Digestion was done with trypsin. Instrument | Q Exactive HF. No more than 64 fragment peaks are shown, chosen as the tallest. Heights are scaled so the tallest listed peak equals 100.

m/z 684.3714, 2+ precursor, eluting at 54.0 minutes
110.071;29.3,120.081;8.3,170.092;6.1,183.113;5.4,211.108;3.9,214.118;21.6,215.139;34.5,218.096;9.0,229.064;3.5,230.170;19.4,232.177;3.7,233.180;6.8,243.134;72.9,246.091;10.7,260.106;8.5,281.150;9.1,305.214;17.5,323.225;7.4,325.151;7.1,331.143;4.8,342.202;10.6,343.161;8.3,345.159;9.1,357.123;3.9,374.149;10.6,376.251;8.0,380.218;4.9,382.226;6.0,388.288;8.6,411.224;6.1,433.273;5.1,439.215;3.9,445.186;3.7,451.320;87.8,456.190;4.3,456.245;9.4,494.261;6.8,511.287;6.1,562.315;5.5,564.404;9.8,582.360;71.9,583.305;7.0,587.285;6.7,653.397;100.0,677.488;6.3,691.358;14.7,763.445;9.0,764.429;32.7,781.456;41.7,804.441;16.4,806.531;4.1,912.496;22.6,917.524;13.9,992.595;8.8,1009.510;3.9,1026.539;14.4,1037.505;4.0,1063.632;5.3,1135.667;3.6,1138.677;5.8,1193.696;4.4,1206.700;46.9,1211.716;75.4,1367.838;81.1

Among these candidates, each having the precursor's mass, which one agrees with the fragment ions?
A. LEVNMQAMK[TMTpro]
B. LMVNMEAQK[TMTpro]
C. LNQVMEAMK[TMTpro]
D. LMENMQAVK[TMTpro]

The answer is A, LEVNMQAMK[TMTpro]. b and y ions matched to peaks: 10 for A, 2 for B, 3 for C and 2 for D.

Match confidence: near certain, 99%
Explained peaks:
- y3, 653.397
- y1, 451.320
- b2, 243.134
- y2, 582.360
- y4, 781.456
- a2, 215.139
- y4-NH3, 764.429
- y5, 912.496
- int(VN), 214.118
- tag ion, 305.214
- y6, 1026.539
- int(NM), 246.091
- int(NMQ), 374.149
- b3, 342.202
- b4, 456.245
- int(VNM), 345.159
- int(NM-CO), 218.096
- y4-H2O, 763.445
- int(MQ), 260.106
- int(EVN), 343.161
- int(EVN-H2O), 325.151
- b5, 587.285
- int(MQA), 331.143
- y6-NH3, 1009.510
- b4-NH3, 439.215
- int(NMQA), 445.186